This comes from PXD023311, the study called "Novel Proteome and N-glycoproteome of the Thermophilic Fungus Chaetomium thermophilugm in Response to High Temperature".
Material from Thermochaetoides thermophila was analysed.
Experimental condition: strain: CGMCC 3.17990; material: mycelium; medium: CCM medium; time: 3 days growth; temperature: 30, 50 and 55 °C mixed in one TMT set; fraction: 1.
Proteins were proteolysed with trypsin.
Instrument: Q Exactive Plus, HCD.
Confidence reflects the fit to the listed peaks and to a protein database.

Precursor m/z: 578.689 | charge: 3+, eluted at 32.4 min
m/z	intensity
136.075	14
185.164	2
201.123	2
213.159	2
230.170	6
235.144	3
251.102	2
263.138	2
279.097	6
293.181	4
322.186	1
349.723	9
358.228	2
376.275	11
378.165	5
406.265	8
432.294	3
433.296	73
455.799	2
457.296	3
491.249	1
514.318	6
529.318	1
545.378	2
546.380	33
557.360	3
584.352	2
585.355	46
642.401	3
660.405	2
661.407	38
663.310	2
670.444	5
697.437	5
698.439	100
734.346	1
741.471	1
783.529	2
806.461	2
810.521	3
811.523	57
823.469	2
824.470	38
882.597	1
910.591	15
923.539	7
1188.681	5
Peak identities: 136.075 [imm. Y], 185.164 [int(LV-CO)], 213.159 [int(LV)], 230.170 [cleaved tag], 235.144 [int(VY-CO)], 251.102 [int(YD-CO)], 263.138 [int(VY)], 279.097 [int(YD)], 358.228 [b2], 376.275 [y1], 378.165 [int(VYD)], 433.296 [y2], 457.296 [b3], 491.249 [int(LVYD)], 514.318 [b4], 546.380 [y3], 557.360 [a5], 585.355 [b5], 661.407 [y4], 670.444 [a6], 698.439 [b6], 783.529 [a7], 806.461 [y5-H2O], 811.523 [b7], 824.470 [y5], 882.597 [a8], 910.591 [b8], 923.539 [y6], 1188.681 [b10]
Plausible peptides: {"(+229.16)-GAVGALLVYDIGK(+229.16)": "99%"}
Matched intensity: 91% | Neutral mass: 1733.045 Da